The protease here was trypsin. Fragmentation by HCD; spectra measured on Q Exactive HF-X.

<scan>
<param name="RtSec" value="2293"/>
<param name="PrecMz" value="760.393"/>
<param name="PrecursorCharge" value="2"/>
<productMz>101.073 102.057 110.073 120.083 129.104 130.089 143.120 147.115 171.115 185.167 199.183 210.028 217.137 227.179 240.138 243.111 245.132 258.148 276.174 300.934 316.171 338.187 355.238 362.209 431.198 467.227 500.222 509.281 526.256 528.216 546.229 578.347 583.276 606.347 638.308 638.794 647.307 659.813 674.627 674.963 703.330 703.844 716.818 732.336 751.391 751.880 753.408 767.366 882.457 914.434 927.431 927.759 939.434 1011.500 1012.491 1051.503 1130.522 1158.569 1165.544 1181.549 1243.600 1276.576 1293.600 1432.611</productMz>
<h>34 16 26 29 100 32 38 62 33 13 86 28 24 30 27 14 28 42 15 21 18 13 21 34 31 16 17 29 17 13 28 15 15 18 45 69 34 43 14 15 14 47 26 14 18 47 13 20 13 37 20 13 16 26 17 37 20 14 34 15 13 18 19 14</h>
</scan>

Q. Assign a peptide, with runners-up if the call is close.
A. IIQNHFEEFSQK
Est. probability: 99%

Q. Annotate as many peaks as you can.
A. 101.073 = immonium Q, 102.057 = immonium E, 110.073 = immonium H, 120.083 = immonium F, 129.104 = y_1-H2O+, 130.089 = y_1-NH3+, 147.115 = y_1+, 199.183 = a_2+, 227.179 = b_2+, 243.111 = internal QN, 258.148 = y_2-NH3+, 355.238 = b_3+, 362.209 = y_3+, 509.281 = y_4+, 526.256 = y_8++, 578.347 = a_5+, 583.276 = y_9++, 606.347 = b_5+, 638.308 = y_10-H2O++, 638.794 = y_10-NH3++, 647.307 = y_10++, 703.844 = y_11++, 751.391 = parent-H2O++, 751.880 = parent-NH3++, 753.408 = b_6+, 767.366 = y_6+, 882.457 = b_7+, 914.434 = y_7+, 1011.500 = b_8+, 1051.503 = y_8+, 1158.569 = b_9+, 1165.544 = y_9+, 1276.576 = y_10-NH3+, 1293.600 = y_10+